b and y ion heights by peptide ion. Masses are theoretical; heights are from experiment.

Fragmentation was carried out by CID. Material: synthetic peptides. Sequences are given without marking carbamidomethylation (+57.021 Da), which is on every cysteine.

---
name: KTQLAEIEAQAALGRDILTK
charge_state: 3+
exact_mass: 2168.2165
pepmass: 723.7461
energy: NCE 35
peaks:
- {mz: 1021.068, intensity: 100, ann: "y19²⁺"}
- {mz: 1012.063, intensity: 49, ann: "b19²⁺"}
- {mz: 961.539, intensity: 47, ann: "b18²⁺"}
- {mz: 970.544, intensity: 43, ann: "y18²⁺"}
- {mz: 848.455, intensity: 42, ann: "b16²⁺"}
- {mz: 849.973, intensity: 34, ann: "y16²⁺"}
- {mz: 906.515, intensity: 34, ann: "y17²⁺"}
- {mz: 913.499, intensity: 20, ann: "b8"}
- {mz: 814.454, intensity: 19, ann: "y15²⁺"}
- {mz: 915.562, intensity: 16, ann: "y8"}
- {mz: 671.372, intensity: 15, ann: "b6"}
- {mz: 474.329, intensity: 15, ann: "y4"}
- {mz: 749.933, intensity: 15, ann: "y14²⁺"}
- {mz: 693.391, intensity: 14, ann: "y13²⁺"}
- {mz: 593.351, intensity: 13, ann: "y11²⁺"}
- {mz: 592.320, intensity: 12, ann: "b11²⁺"}
- {mz: 784.456, intensity: 12, ann: "b7"}
- {mz: 802.478, intensity: 12, ann: "y7"}
- {mz: 1057.636, intensity: 10, ann: "y10"}
- {mz: 628.870, intensity: 10, ann: "y12²⁺"}
- {mz: 904.997, intensity: 10, ann: "b17²⁺"}
- {mz: 790.941, intensity: 9, ann: "b15²⁺"}
- {mz: 589.356, intensity: 8, ann: "y5"}
- {mz: 684.380, intensity: 8, ann: "b13²⁺"}
- {mz: 627.838, intensity: 8, ann: "b12²⁺"}
- {mz: 493.803, intensity: 7, ann: "y9²⁺"}
- {mz: 986.599, intensity: 7, ann: "y9"}
- {mz: 529.322, intensity: 6, ann: "y10²⁺"}
- {mz: 471.293, intensity: 6, ann: "b4"}
- {mz: 984.536, intensity: 6, ann: "b9"}
- {mz: 556.801, intensity: 5, ann: "b10²⁺"}
- {mz: 745.457, intensity: 5, ann: "y6"}
- {mz: 401.743, intensity: 5, ann: "y7²⁺"}
- {mz: 542.330, intensity: 5, ann: "b5"}
- {mz: 1112.595, intensity: 4, ann: "b10"}
- {mz: 361.245, intensity: 4, ann: "y3"}
- {mz: 248.160, intensity: 4, ann: "y2"}
- {mz: 492.772, intensity: 4, ann: "b9²⁺"}
- {mz: 230.150, intensity: 4, ann: "b2"}
- {mz: 458.285, intensity: 3, ann: "y8²⁺"}
- {mz: 1185.695, intensity: 3, ann: "y11"}
- {mz: 1256.732, intensity: 3, ann: "y12"}
- {mz: 457.253, intensity: 2, ann: "b8²⁺"}
- {mz: 373.232, intensity: 2, ann: "y6²⁺"}
- {mz: 1254.669, intensity: 2, ann: "b12"}
- {mz: 1367.753, intensity: 1, ann: "b13"}
- {mz: 1183.632, intensity: 1, ann: "b11"}
- {mz: 336.190, intensity: 1, ann: "b6²⁺"}
- {mz: 1385.775, intensity: 1, ann: "y13"}
- {mz: 358.208, intensity: 1, ann: "b3"}
- {mz: 295.181, intensity: 1, ann: "y5²⁺"}
- {mz: 1695.902, intensity: 1, ann: "b16"}
- {mz: 1580.875, intensity: 1, ann: "b15"}

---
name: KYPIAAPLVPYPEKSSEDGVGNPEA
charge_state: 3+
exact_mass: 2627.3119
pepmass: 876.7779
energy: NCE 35
peaks:
- {mz: 1157.092, intensity: 100, ann: "b22²⁺"}
- {mz: 1071.560, intensity: 43, ann: "b20²⁺"}
- {mz: 838.376, intensity: 27, ann: "y16²⁺"}
- {mz: 953.582, intensity: 19, ann: "b9"}
- {mz: 316.150, intensity: 13, ann: "y3"}
- {mz: 708.318, intensity: 6, ann: "y14²⁺"}
- {mz: 487.215, intensity: 6, ann: "y5"}
- {mz: 854.513, intensity: 6, ann: "b8"}
- {mz: 993.515, intensity: 5, ann: "b18²⁺"}
- {mz: 758.332, intensity: 5, ann: "y8"}
- {mz: 1100.070, intensity: 5, ann: "b21²⁺"}
- {mz: 1213.698, intensity: 4, ann: "b11"}
- {mz: 936.001, intensity: 4, ann: "b17²⁺"}
- {mz: 784.448, intensity: 3, ann: "b14²⁺"}
- {mz: 655.879, intensity: 3, ann: "b12²⁺"}
- {mz: 644.377, intensity: 3, ann: "b6"}
- {mz: 1022.025, intensity: 3, ann: "b19²⁺"}
- {mz: 827.964, intensity: 2, ann: "b15²⁺"}
- {mz: 1250.616, intensity: 2, ann: "y24²⁺"}
- {mz: 607.353, intensity: 2, ann: "b11²⁺"}
- {mz: 992.979, intensity: 2, ann: "y19²⁺"}
- {mz: 573.340, intensity: 2, ann: "b5"}
- {mz: 643.305, intensity: 2, ann: "y7"}
- {mz: 1205.618, intensity: 1, ann: "b23²⁺"}
- {mz: 586.283, intensity: 1, ann: "y6"}
- {mz: 1050.635, intensity: 1, ann: "b10"}
- {mz: 371.218, intensity: 1, ann: "b7²⁺"}
- {mz: 1415.629, intensity: 1, ann: "y14"}
- {mz: 1189.533, intensity: 1, ann: "y12"}
- {mz: 430.193, intensity: 1, ann: "y4"}
- {mz: 741.429, intensity: 1, ann: "b7"}
- {mz: 944.452, intensity: 1, ann: "y18²⁺"}
- {mz: 1061.438, intensity: 1, ann: "y11"}
- {mz: 477.295, intensity: 1, ann: "b9²⁺"}
- {mz: 502.302, intensity: 1, ann: "b4"}
- {mz: 1028.497, intensity: 1, ann: "y20²⁺"}
- {mz: 1318.576, intensity: 1, ann: "y13"}
- {mz: 292.166, intensity: 1, ann: "b2"}
- {mz: 389.218, intensity: 1, ann: "b3"}
- {mz: 525.821, intensity: 1, ann: "b10²⁺"}
- {mz: 1310.751, intensity: 1, ann: "b12"}
- {mz: 887.374, intensity: 1, ann: "y9"}
- {mz: 1270.139, intensity: 1, ann: "b24²⁺"}
- {mz: 595.270, intensity: 1, ann: "y12²⁺"}
- {mz: 974.406, intensity: 1, ann: "y10"}
- {mz: 1120.558, intensity: 1, ann: "y22²⁺"}
- {mz: 720.400, intensity: 1, ann: "b13²⁺"}
- {mz: 1675.745, intensity: 1, ann: "y16"}
- {mz: 1439.793, intensity: 1, ann: "b13"}
- {mz: 1654.920, intensity: 1, ann: "b15"}
- {mz: 322.692, intensity: 1, ann: "b6²⁺"}

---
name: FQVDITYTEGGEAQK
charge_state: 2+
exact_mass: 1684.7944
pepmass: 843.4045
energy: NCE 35
peaks:
- {mz: 1083.495, intensity: 100, ann: "y10"}
- {mz: 819.384, intensity: 73, ann: "y8"}
- {mz: 656.307, intensity: 66, ann: "y12²⁺"}
- {mz: 982.448, intensity: 61, ann: "y9"}
- {mz: 1410.675, intensity: 44, ann: "y13"}
- {mz: 589.294, intensity: 41, ann: "y6"}
- {mz: 1311.606, intensity: 37, ann: "y12"}
- {mz: 718.337, intensity: 32, ann: "y7"}
- {mz: 603.314, intensity: 31, ann: "b5"}
- {mz: 1411.638, intensity: 27, ann: "b13"}
- {mz: 704.361, intensity: 22, ann: "b6"}
- {mz: 1196.579, intensity: 21, ann: "y11"}
- {mz: 276.134, intensity: 19, ann: "b2"}
- {mz: 968.472, intensity: 18, ann: "b8"}
- {mz: 1097.515, intensity: 16, ann: "b9"}
- {mz: 490.230, intensity: 13, ann: "b4"}
- {mz: 346.208, intensity: 13, ann: "y3"}
- {mz: 1340.600, intensity: 13, ann: "b12"}
- {mz: 475.251, intensity: 12, ann: "y4"}
- {mz: 375.203, intensity: 12, ann: "b3"}
- {mz: 769.870, intensity: 12, ann: "y14²⁺"}
- {mz: 867.425, intensity: 11, ann: "b7"}
- {mz: 532.273, intensity: 9, ann: "y5"}
- {mz: 1154.536, intensity: 8, ann: "b10"}
- {mz: 1539.696, intensity: 8, ann: "b14"}
- {mz: 542.251, intensity: 4, ann: "y10²⁺"}
- {mz: 275.171, intensity: 4, ann: "y2"}
- {mz: 1211.558, intensity: 4, ann: "b11"}
- {mz: 410.196, intensity: 2, ann: "y8²⁺"}

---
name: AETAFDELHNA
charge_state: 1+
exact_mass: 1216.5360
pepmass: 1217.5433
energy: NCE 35
peaks:
- {mz: 1014.453, intensity: 100, ann: "b9"}
- {mz: 1128.496, intensity: 95, ann: "b10"}
- {mz: 1017.464, intensity: 21, ann: "y9"}
- {mz: 877.394, intensity: 15, ann: "b8"}
- {mz: 1146.506, intensity: 12, ann: "y10"}
- {mz: 583.283, intensity: 9, ann: "y5"}
- {mz: 845.379, intensity: 9, ann: "y7"}
- {mz: 698.310, intensity: 9, ann: "y6"}
- {mz: 916.416, intensity: 8, ann: "y8"}
- {mz: 454.241, intensity: 6, ann: "y4"}
- {mz: 764.310, intensity: 5, ann: "b7"}
- {mz: 341.157, intensity: 3, ann: "y3"}
- {mz: 520.240, intensity: 2, ann: "b5"}
- {mz: 635.267, intensity: 1, ann: "b6"}
- {mz: 373.172, intensity: 1, ann: "b4"}

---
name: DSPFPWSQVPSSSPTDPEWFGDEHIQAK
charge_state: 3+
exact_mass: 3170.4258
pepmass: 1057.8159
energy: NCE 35
peaks:
- {mz: 728.846, intensity: 100, ann: "y12²⁺"}
- {mz: 1044.479, intensity: 83, ann: "b9"}
- {mz: 1044.511, intensity: 83, ann: "y9"}
- {mz: 1114.019, intensity: 78, ann: "y20²⁺"}
- {mz: 1221.564, intensity: 68, ann: "y22²⁺"}
- {mz: 1456.686, intensity: 60, ann: "y12"}
- {mz: 897.442, intensity: 34, ann: "y8"}
- {mz: 1178.048, intensity: 30, ann: "y21²⁺"}
- {mz: 885.410, intensity: 29, ann: "y15²⁺"}
- {mz: 928.926, intensity: 23, ann: "y16²⁺"}
- {mz: 1314.604, intensity: 20, ann: "y23²⁺"}
- {mz: 447.187, intensity: 18, ann: "b4"}
- {mz: 1315.595, intensity: 17, ann: "b12"}
- {mz: 972.442, intensity: 16, ann: "y17²⁺"}
- {mz: 725.394, intensity: 16, ann: "y6"}
- {mz: 945.410, intensity: 16, ann: "b8"}
- {mz: 1402.627, intensity: 13, ann: "b13"}
- {mz: 1715.755, intensity: 13, ann: "b16"}
- {mz: 1015.958, intensity: 11, ann: "y18²⁺"}
- {mz: 1436.664, intensity: 10, ann: "y25²⁺"}
- {mz: 1485.191, intensity: 10, ann: "y26²⁺"}
- {mz: 786.360, intensity: 10, ann: "y13²⁺"}
- {mz: 817.352, intensity: 10, ann: "b7"}
- {mz: 1230.590, intensity: 9, ann: "y10"}
- {mz: 596.352, intensity: 8, ann: "y5"}
- {mz: 522.759, intensity: 7, ann: "y9²⁺"}
- {mz: 840.421, intensity: 6, ann: "y7"}
- {mz: 1413.620, intensity: 6, ann: "b25²⁺"}
- {mz: 459.293, intensity: 5, ann: "y4"}
- {mz: 1228.563, intensity: 5, ann: "b11"}
- {mz: 836.884, intensity: 5, ann: "y14²⁺"}
- {mz: 1359.633, intensity: 5, ann: "y11"}
- {mz: 1600.728, intensity: 4, ann: "b15"}
- {mz: 1769.813, intensity: 4, ann: "y15"}
- {mz: 544.240, intensity: 3, ann: "b5"}
- {mz: 1571.713, intensity: 3, ann: "y13"}
- {mz: 1477.649, intensity: 2, ann: "b26²⁺"}
- {mz: 1941.850, intensity: 2, ann: "b18"}
- {mz: 420.714, intensity: 2, ann: "y7²⁺"}
- {mz: 1672.760, intensity: 2, ann: "y14"}
- {mz: 346.208, intensity: 2, ann: "y3"}
- {mz: 680.320, intensity: 2, ann: "y11²⁺"}
- {mz: 449.225, intensity: 2, ann: "y8²⁺"}
- {mz: 1528.707, intensity: 1, ann: "y27²⁺"}
- {mz: 1141.531, intensity: 1, ann: "b10"}
- {mz: 300.119, intensity: 1, ann: "b3"}
- {mz: 1856.845, intensity: 1, ann: "y16"}
- {mz: 363.201, intensity: 1, ann: "y6²⁺"}
- {mz: 1943.877, intensity: 1, ann: "y17"}